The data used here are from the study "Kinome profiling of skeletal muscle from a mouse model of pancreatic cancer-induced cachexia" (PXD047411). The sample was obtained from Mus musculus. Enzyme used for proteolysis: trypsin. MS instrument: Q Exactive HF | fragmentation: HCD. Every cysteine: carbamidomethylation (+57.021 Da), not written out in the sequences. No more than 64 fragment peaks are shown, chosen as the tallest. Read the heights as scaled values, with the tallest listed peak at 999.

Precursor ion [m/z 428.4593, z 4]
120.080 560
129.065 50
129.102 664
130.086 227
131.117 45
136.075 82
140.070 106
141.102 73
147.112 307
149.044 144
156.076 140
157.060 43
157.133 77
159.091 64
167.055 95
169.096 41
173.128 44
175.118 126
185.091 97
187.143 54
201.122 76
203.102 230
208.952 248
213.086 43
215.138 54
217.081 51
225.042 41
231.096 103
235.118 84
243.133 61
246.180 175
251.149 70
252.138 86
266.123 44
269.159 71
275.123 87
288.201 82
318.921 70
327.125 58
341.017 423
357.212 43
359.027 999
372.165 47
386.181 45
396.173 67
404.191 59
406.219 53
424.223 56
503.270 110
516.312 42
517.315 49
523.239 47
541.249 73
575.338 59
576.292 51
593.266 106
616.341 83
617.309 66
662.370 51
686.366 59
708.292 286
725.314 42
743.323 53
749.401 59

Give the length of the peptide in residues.
The peptide is 15 residues long.

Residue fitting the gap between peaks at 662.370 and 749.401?
The distance between the peaks is 87.031, which fits the residue mass of serine (S), 87.032.

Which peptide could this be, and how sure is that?
TETDLHQHSSSLEVK (high)

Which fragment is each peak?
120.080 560 none
129.065 50 none
129.102 664 y1-H2O
130.086 227 y1-NH3
131.117 45 none
136.075 82 none
140.070 106 none
141.102 73 none
147.112 307 y1
149.044 144 none
156.076 140 none
157.060 43 none
157.133 77 none
159.091 64 none
167.055 95 none
169.096 41 none
173.128 44 none
175.118 126 none
185.091 97 none
187.143 54 none
201.122 76 none
203.102 230 a2
208.952 248 none
213.086 43 b2-H2O
215.138 54 none
217.081 51 none
225.042 41 none
231.096 103 b2
235.118 84 none
243.133 61 none
246.180 175 y2
251.149 70 none
252.138 86 none
266.123 44 none
269.159 71 none
275.123 87 none
288.201 82 none
318.921 70 none
327.125 58 none
341.017 423 none
357.212 43 y3-H2O
359.027 999 none
372.165 47 none
386.181 45 none
396.173 67 none
404.191 59 none
406.219 53 none
424.223 56 none
503.270 110 none
516.312 42 none
517.315 49 none
523.239 47 none
541.249 73 none
575.338 59 y5
576.292 51 y10(2+)
593.266 106 none
616.341 83 none
617.309 66 none
662.370 51 y6
686.366 59 none
708.292 286 none
725.314 42 none
743.323 53 none
749.401 59 y7

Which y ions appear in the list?
y1, y2, y5, y6, y7 and y10.

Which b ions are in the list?
b2.